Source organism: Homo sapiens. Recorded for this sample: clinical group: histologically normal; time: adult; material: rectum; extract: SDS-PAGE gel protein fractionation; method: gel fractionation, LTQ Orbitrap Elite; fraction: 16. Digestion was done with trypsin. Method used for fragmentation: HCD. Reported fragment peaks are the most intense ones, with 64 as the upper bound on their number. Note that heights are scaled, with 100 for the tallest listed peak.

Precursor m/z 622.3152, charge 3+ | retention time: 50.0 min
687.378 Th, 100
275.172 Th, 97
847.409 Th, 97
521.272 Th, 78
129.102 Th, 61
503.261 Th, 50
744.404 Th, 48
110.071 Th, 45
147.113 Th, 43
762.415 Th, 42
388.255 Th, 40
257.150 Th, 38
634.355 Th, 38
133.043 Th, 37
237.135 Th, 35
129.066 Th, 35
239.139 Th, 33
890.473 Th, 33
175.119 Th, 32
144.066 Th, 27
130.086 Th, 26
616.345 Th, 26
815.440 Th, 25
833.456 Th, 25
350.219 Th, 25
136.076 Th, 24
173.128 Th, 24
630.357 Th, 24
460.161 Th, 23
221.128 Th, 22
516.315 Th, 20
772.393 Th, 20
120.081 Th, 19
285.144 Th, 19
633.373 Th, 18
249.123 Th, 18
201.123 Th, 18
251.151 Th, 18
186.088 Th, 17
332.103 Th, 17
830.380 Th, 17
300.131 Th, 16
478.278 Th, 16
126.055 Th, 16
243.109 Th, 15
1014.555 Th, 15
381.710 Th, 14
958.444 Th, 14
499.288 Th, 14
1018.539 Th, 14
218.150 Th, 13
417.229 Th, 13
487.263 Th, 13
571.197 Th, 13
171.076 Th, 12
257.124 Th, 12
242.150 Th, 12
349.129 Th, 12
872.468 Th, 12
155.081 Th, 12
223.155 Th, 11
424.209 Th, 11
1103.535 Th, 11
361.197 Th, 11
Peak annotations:
147.113 → y1
218.150 → y2
275.172 → y3
388.255 → y4
516.315 → y5
630.357 → y6
687.378 → y7
847.409 → y8
424.209 → y8(2+)
1103.535 → y11
285.144 → b2
521.272 → b4
634.355 → b5
762.415 → b6
381.710 → b6(2+)
833.456 → b7
417.229 → b7(2+)
890.473 → b8
1018.539 → b9
129.102 → y1-H2O
130.086 → y1-NH3
201.123 → y2-NH3
499.288 → y5-NH3
830.380 → y8-NH3
958.444 → y9-NH3
503.261 → b4-H2O
616.345 → b5-H2O
744.404 → b6-H2O
815.440 → b7-H2O
872.468 → b8-H2O
144.066 → a1
257.150 → a2
129.066 → int. AG
186.088 → int. GQ
223.155 → int. HL-CO
237.135 → int. VH
242.150 → int. LQ
243.109 → int. NQ
251.151 → int. HL
257.124 → int. QAG
300.131 → int. GNQ
332.103 → int. C(cam)GN
350.219 → int. IVH
460.161 → int. QC(cam)GN
478.278 → int. VHLQ
110.071 → immonium H
133.043 → immonium C(cam)
Candidate peptides: {"(ac)-EIVHLQAGQC(cam)GNQIGAK": "low, 50%", "(ac)-EIVHIQAGQC(cam)GNQIGAK": "low, 50%"}
Precursor neutral mass: 1863.924 Da